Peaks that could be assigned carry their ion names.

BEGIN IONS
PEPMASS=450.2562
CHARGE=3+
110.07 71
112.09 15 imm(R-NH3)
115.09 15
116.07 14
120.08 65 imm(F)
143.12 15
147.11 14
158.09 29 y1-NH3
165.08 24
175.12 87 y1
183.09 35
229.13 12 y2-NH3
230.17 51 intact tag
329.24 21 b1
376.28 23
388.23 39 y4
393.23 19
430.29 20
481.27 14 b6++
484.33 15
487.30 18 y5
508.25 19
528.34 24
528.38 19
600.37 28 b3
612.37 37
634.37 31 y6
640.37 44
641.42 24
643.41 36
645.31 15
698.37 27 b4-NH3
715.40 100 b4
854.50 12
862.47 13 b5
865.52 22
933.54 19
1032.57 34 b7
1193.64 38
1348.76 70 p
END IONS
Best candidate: [+229.1629]-VRDDFVAAAR, secure
Modifications: a TMT 6/10/11-plex tag on the N-terminus
Molecular formula: C56[13C]4H98N17[15N]O17
Cleavages seen: 7 of 9
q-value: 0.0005
Organism: Cupriavidus necator
Observed mass: 1347.747 Da
Residues the ladder does not order: R2-D3

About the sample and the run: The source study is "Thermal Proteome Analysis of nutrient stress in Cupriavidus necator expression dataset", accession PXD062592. Species: Cupriavidus necator H16. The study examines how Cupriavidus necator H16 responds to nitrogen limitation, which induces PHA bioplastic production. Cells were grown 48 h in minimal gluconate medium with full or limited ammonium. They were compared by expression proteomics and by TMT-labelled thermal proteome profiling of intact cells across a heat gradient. Recorded for this sample: strain: H16; material: cells. The proteins had been digested by trypsin. The spectra were recorded on Q Exactive. Charge deconvolution was applied to those fragments whose charge was readable.